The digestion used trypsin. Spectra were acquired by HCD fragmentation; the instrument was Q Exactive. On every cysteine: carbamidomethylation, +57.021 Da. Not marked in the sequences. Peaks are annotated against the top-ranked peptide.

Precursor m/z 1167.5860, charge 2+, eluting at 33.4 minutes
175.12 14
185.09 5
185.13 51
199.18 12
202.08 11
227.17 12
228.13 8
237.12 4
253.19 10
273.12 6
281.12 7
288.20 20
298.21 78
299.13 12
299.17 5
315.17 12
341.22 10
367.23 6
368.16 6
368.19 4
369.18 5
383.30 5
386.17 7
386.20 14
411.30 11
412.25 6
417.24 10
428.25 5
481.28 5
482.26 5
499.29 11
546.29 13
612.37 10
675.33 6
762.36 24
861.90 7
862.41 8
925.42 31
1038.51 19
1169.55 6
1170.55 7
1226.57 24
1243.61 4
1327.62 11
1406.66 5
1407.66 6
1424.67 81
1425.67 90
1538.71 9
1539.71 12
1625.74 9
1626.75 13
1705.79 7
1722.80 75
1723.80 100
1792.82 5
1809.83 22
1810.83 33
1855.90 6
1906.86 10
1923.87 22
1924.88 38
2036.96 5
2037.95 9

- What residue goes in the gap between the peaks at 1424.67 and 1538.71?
  With a residue mass of 114.04, asparagine (N) matches the gap of 114.04.

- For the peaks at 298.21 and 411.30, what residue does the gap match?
  The spacing of 113.09 matches leucine or isoleucine (L/I), whose residue mass is 113.08.

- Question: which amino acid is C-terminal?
  Arginine, i.e. R.

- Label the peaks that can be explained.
  y1: 175.12
int. SP: 185.09
b2: 185.13
int. II-CO: 199.18
int. NS: 202.08
int. II: 227.17
int. IN: 228.13
int. NSP-H2O: 281.12
y2: 288.20
b3: 298.21
int. NSP: 299.13
int. INS: 315.17
int. IIN: 341.22
a4: 383.30
int. NSPS: 386.17
b4: 411.30
y3: 417.24
int. IINS: 428.25
y4: 546.29
b6: 612.37
y5: 675.33
y6: 762.36
y15²⁺: 861.90
y15²⁺+i: 862.41
y7: 925.42
y8: 1038.51
y9: 1169.55
y9+i: 1170.55
y10: 1226.57
y11: 1327.62
y12-H2O: 1406.66
y12-NH3: 1407.66
y12: 1424.67
y12+i: 1425.67
y13: 1538.71
y13+i: 1539.71
y14: 1625.74
y14+i: 1626.75
y15: 1722.80
y15+i: 1723.80
y16: 1809.83
y16+i: 1810.83
y17-NH3: 1906.86
y17: 1923.87
y17+i: 1924.88
y18: 2036.96
y18+i: 2037.95

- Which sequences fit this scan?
  AIIINSPSNPTGMIYSEEELR
ID confidence: secure, 99%

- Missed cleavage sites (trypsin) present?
  The peptide contains none.

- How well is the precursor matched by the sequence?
  By calculation the m/z is 1167.5859, which means an error of +0.1 ppm.

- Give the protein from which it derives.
  Aminotransferase (Cthe_0755, A3DDG1, Acetivibrio thermocellus), residues 166 to 186.